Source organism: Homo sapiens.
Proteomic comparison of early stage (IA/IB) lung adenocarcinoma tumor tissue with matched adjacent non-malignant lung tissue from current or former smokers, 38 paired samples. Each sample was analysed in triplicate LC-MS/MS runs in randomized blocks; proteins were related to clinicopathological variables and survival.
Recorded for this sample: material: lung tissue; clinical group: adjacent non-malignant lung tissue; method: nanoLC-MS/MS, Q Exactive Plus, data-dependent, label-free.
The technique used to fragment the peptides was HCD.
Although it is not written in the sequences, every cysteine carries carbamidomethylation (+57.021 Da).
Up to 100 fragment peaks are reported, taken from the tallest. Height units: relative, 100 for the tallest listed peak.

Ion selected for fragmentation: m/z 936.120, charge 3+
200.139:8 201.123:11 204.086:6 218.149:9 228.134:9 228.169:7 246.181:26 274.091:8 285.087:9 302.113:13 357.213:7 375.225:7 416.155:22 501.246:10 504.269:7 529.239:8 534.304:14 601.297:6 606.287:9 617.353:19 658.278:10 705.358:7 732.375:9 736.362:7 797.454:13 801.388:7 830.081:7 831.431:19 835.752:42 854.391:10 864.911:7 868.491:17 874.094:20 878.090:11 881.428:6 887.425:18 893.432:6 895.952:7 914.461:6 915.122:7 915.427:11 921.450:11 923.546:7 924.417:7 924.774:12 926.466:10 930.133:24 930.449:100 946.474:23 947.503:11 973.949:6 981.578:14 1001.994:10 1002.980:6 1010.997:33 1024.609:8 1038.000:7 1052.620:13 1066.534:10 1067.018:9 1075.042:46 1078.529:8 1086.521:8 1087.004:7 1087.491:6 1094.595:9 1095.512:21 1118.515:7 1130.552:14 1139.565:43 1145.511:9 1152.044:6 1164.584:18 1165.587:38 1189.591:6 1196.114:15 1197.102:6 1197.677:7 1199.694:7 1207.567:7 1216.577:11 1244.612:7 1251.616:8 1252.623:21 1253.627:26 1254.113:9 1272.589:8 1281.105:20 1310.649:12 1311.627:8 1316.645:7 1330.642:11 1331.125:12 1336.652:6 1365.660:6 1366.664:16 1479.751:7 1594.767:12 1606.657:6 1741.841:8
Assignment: WDNLEKETEGLRQEMSKDLEEVK (prob. 0.99)
Mods: none | Formula: C119H192N32O44S | Theoretical neutral mass: 2805.3491 Da | Bond coverage: 19 of 22 | Taxon: Homo sapiens | Neutral mass: 2805.338 Da | Order not shown by the fragments: G10-R12, Q13-E14
Peak labels: y2 (246.18); y3 (375.23); y4 (504.27); y5 (617.35); y6 (732.38); y8 (947.50); y9 (1078.53); y14^2 (831.43); y15^2 (895.95); y16^2 (946.47); y17^2 (1011.00); y18^2 (1075.04); y19^2 (1139.57); y20^2 (1196.11); y21^3 (835.75); y22^2 (1310.65); y22^3 (874.09); b2 (302.11); b3 (416.16); b4 (529.24); b5 (658.28); b7 (915.43); b9 (1145.51); b12^2 (736.36); b14^2 (864.91); b15^2 (930.45); b16^2 (973.95); b17^2 (1038.00); b18^2 (1095.51); b19^2 (1152.04); b20^2 (1216.58); b21^2 (1281.11); b22^2 (1330.64); y2-H2O (228.17); y3-H2O (357.21); y10-H2O (1189.59); y15-NH3^2 (887.43); y17-H2O^2 (1001.99); y18-NH3^2 (1066.53); y19-H2O^2 (1130.55); y21-NH3^2 (1244.61); b18-H2O^2 (1086.52); b18-NH3^2 (1087.00); b21-NH3^2 (1272.59); a4 (501.25); precursor-H2O^3 (930.13); int. NL-CO (200.14); int. NL (228.13)